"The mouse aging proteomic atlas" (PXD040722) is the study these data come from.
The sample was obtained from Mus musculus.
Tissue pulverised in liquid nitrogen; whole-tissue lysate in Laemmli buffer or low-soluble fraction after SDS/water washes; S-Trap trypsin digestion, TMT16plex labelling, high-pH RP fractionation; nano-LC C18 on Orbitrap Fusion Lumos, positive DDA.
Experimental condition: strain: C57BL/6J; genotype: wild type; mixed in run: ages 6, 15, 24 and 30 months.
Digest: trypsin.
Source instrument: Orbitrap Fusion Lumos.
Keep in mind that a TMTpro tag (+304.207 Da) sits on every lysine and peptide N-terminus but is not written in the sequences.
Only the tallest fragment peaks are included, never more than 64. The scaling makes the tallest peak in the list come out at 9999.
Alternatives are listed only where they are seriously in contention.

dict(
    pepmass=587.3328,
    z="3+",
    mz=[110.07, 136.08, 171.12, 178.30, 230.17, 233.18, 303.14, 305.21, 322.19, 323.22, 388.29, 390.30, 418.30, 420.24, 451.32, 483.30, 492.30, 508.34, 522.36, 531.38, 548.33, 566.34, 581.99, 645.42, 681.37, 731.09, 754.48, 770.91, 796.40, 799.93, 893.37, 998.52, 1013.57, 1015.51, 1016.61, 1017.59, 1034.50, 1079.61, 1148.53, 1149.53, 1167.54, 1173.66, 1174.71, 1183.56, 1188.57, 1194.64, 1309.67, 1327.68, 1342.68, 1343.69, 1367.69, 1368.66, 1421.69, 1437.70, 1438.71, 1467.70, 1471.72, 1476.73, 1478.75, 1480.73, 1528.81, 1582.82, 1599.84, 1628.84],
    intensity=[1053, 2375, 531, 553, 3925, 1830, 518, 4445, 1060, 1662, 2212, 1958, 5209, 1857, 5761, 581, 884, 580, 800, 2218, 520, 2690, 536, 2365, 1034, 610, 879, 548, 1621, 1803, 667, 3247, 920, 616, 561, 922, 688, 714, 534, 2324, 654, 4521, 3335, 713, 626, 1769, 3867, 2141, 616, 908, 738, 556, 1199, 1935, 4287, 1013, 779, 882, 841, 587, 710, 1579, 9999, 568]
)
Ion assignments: 451.32 -> y1, 566.34 -> y2, 681.37 -> y3, 796.40 -> y4, 1342.68 -> y8, 418.30 -> b1, 531.38 -> b2, 645.42 -> b3, 1079.61 -> b6, 1194.64 -> b7, 1309.67 -> b8, 390.30 -> a1, 136.08 -> imm. Y, 305.21 -> whole tag
Top candidate: IINYRDDDK
Posterior probability: 0.99
Modified residues: only the fixed ones
Formula: C65[13C]14H128N16[15N]4O24
Calculated monoisotopic mass: 1758.9761 Da
Cleavages seen: 7 of 8
Protein: Ubiquitin carboxyl-terminal hydrolase 7 (Usp7, Q6A4J8)
Position in protein: 141-149
Organism: Mus musculus
Neutral mass: 1758.977 Da